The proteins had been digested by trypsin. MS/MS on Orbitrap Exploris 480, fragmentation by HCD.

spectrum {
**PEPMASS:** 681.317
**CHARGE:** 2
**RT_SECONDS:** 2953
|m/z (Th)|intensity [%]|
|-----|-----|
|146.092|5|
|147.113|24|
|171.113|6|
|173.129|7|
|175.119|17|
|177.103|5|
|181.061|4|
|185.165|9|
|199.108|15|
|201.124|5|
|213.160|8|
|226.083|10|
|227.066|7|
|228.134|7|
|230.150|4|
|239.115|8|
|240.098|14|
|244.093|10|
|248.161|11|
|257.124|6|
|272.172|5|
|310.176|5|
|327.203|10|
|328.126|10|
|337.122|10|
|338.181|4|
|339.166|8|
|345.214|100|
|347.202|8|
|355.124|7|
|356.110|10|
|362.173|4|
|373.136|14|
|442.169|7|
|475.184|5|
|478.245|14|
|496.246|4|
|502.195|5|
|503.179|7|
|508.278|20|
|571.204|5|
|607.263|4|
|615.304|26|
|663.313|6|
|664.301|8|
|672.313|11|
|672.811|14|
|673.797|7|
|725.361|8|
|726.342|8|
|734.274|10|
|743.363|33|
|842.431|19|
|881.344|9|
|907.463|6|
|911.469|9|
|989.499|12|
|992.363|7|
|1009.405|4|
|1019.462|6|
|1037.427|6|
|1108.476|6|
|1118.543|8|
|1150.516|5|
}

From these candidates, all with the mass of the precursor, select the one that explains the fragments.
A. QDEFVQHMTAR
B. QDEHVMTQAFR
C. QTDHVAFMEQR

A, i.e. QDEFVQHMTAR.

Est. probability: 99%
Peak labels:
ion	m/z
y6	743.363
y5	615.304
y7	842.431
y1	175.119
y4	478.245
parent-NH3++	672.811
b3	373.136
y8	989.499
parent-H2O++	672.313
b3-NH3	356.110
b2	244.093
b2-H2O	226.083
y3	347.202
y9	1118.543
y6-NH3	726.342
b4-NH3	503.179
b3-H2O	355.124
b2-NH3	227.066
b4-H2O	502.195